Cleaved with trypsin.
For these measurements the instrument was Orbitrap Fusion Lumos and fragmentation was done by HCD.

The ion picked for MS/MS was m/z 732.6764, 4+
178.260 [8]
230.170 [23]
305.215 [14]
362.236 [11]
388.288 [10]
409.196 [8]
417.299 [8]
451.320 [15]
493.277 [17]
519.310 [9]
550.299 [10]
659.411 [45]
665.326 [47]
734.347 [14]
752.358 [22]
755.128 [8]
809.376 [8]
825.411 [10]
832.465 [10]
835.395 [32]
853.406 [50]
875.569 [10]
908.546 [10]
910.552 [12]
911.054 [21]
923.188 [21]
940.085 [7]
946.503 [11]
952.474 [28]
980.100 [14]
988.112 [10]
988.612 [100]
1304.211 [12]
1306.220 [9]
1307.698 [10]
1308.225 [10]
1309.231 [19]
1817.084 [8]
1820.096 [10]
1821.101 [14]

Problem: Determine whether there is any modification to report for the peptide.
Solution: Yes, it carries a TMTpro tag on the N-terminus, a TMTpro tag on K12 and a TMTpro tag on K18.

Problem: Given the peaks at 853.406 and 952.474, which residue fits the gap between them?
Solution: A gap of 99.068 fits valine (V), residue mass 99.068.

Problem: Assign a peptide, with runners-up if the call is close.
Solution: (+304.21)-GMGDSTVPEQQK(+304.21)VELLRK(+304.21)
Conf.: high, 99%
Not ruled out: n/a

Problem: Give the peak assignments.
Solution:
m/z 305.215: cleaved tag
m/z 362.236: b_1
m/z 417.299: y_4(2+)
m/z 451.320: y_1
m/z 493.277: b_2
m/z 550.299: b_3
m/z 659.411: y_11(3+)
m/z 665.326: b_4
m/z 734.347: b_5-18
m/z 752.358: b_5
m/z 755.128: y_14(3+)
m/z 825.411: a_6
m/z 835.395: b_6-18
m/z 853.406: b_6
m/z 875.569: y_9(2+)
m/z 940.085: y_10(2+)
m/z 952.474: b_7
m/z 980.100: y_11-17(2+)
m/z 988.612: y_11(2+)

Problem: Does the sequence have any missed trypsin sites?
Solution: Count: 2. Location: after K12 and R17.